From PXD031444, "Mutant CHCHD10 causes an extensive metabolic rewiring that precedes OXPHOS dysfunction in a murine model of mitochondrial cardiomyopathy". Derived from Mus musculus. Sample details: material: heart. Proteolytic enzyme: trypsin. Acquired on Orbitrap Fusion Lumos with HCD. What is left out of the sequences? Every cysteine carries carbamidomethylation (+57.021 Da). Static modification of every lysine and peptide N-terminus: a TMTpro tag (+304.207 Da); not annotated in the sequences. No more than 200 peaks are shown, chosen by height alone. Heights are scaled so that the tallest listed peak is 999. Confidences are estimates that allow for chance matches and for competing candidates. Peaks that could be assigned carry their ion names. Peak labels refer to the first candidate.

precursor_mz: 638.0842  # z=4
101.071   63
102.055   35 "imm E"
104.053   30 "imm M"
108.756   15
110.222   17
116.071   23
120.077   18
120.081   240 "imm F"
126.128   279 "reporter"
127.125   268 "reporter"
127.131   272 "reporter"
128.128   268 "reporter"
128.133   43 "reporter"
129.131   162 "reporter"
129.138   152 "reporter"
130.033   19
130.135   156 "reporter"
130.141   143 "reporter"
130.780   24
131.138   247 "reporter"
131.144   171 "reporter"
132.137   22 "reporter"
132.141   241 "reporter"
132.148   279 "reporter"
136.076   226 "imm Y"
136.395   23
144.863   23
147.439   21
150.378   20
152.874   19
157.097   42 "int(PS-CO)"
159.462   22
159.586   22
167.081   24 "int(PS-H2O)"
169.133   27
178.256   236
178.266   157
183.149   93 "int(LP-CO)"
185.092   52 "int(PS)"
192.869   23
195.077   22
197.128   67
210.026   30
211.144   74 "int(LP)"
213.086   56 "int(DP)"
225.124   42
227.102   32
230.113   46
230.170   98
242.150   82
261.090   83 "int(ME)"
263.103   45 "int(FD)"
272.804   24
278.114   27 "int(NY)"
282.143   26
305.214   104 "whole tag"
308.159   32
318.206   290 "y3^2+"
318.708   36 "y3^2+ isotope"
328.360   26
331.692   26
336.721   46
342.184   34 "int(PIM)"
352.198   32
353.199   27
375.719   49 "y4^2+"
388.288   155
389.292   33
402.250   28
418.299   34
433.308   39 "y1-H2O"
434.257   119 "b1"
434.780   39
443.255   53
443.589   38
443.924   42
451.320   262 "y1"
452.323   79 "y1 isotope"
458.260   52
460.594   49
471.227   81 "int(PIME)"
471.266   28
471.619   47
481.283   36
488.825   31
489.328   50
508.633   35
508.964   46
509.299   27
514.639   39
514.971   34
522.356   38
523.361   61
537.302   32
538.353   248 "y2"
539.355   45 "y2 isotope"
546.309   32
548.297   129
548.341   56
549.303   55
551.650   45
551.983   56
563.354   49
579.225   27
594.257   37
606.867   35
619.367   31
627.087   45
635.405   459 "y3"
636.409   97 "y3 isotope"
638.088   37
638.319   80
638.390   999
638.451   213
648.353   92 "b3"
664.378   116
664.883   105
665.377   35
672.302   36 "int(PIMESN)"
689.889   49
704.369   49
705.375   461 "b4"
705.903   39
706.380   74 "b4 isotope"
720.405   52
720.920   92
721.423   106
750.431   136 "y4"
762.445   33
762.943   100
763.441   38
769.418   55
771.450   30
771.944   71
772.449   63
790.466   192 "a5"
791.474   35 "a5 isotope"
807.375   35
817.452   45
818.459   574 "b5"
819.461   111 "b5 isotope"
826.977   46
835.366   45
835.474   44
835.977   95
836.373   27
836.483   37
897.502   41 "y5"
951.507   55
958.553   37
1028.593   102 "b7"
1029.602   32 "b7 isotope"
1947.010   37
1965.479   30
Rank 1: EVN[Deamidated]GLPIMESNYFDPSK (confidence 98%)
Modifications: deamidation on N3 | Molecular formula: C102[13C]14H179N21[15N]4O36S | Precursor error: +2.4 ppm | Matched intensity: 56% | Backbone bonds with an ion: 10 of 16 | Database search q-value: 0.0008 | Taxon: Mus musculus